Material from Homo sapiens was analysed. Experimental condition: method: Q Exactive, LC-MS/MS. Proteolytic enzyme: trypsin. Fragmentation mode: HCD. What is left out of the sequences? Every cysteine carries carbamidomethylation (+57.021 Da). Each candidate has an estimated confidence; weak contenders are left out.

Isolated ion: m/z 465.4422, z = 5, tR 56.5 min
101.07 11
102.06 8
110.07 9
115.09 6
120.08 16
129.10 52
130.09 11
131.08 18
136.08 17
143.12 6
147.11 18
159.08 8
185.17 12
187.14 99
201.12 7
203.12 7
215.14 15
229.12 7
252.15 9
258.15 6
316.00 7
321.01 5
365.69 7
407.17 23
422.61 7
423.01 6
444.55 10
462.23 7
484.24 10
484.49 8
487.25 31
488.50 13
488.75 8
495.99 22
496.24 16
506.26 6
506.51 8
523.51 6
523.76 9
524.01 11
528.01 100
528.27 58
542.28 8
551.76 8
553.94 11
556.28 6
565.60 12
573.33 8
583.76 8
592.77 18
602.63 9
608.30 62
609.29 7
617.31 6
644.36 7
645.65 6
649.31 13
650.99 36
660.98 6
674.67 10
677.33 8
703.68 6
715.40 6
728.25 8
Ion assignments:
147.11	y1
252.15	y4^2
487.25	y12^3
553.94	y14^3
608.30	y15^3
650.99	y16^3
674.67	y17^3
703.68	y18^3
422.61	y18^5
215.14	b2
129.10	y1-18
130.09	y1-17
258.15	y2-18
187.14	a2
102.06	imm(E)
136.08	imm(Y)
Candidate sequences:
* TISAKYAEERDRAEAEAREK	0.90
Modifications: none
Chemical formula: C96H159N31O36
Calculated mass: 2322.1564 Da
Error: +7.8 ppm
Matched intensity: 40%
Bond coverage: 8 of 19
Protein's organism: Homo sapiens
Neutral mass: 2322.175 Da